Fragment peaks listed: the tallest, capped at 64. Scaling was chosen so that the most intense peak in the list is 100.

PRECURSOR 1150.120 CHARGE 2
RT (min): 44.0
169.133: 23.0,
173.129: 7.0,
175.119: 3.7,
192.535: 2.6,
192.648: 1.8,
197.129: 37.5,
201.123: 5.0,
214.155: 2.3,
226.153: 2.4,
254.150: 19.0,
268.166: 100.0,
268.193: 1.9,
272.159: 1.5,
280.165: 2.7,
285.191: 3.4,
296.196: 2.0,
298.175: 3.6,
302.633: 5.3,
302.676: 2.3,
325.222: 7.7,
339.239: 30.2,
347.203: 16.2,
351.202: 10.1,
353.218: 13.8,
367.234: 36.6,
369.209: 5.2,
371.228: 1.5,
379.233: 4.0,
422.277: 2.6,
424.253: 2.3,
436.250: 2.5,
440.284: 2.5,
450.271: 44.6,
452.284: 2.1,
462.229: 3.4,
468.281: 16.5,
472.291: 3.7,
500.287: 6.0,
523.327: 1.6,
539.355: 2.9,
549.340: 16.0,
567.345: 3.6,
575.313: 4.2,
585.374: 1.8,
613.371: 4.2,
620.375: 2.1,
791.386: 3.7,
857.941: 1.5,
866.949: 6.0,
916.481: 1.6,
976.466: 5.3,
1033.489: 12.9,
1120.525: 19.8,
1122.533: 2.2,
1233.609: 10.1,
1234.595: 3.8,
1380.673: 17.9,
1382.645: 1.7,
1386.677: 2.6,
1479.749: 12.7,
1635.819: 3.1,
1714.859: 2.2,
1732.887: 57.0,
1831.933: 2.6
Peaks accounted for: {"y1 +R": 175.119, "y3 +AT": 347.203, "y4 +D": 462.229, "y5 +L": 575.313, "y7 +SE": 791.386, "y9 +GQ": 976.466, "y10 +G": 1033.489, "y11 +S": 1120.525, "y12 +L": 1233.609, "y13 +F": 1380.673, "y14 +V": 1479.749, "y16 +GV": 1635.819, "y17 +P": 1732.887, "y17²⁺": 866.949, "y18 +V": 1831.933, "y18²⁺": 916.481, "b2 +TV": 201.123, "b3 +P": 298.175, "b5 +VA": 468.281, "b6 +V": 567.345, "y17-H2O": 1714.859, "y17-H2O²⁺": 857.941, "b3-H2O": 280.165, "b4-H2O": 379.233, "b5-H2O": 450.271, "b6-H2O": 549.340, "a2": 173.129, "a5": 440.284, "a6": 539.355, "internal VP-CO": 169.133, "internal VP": 197.129, "internal VPG": 254.150, "internal PVA": 268.166, "internal VPV": 296.196, "internal VPGV": 353.218, "internal VPVA": 367.234, "internal PGVVF": 500.287, "internal PGVVFL": 613.371}
Interpretation: TVPVAVPGVVFLSGGQSELDATR - very strong
Formula: C102H167N27O33; Share of listed intensity explained: 83%; Cleavages seen: 16 of 22; Order taken from the database: T1-V2, V4-A5, G8-V9, G15-Q16, S17-E18, A21-T22

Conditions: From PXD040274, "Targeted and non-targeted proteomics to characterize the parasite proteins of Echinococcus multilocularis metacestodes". The material is from Echinococcus multilocularis. The sample: material: metacestode vesicle tissue; method: nanoLC C18, Q Exactive, data-dependent label-free. The proteins had been digested by trypsin. Tandem mass spectra were obtained by HCD.